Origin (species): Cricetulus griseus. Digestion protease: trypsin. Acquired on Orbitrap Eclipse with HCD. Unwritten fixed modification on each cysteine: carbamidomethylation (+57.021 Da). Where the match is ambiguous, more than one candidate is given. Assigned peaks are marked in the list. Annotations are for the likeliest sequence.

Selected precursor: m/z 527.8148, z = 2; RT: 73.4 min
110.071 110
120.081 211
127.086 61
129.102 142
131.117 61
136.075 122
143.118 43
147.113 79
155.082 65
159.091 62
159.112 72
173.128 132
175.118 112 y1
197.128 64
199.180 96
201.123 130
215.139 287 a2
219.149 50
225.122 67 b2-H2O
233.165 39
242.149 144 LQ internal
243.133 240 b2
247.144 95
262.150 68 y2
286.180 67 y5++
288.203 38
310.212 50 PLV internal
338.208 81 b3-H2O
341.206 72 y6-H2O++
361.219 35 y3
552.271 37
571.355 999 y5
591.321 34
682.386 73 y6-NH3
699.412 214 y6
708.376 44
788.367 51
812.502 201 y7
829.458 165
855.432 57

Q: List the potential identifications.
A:
1. ELLQPLVSR: confident, 99%

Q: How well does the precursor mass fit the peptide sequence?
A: m/z calculated: 527.8164. Resulting error: -3.0 ppm.

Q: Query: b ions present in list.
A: b2.

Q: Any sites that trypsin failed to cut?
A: No missed cleavages.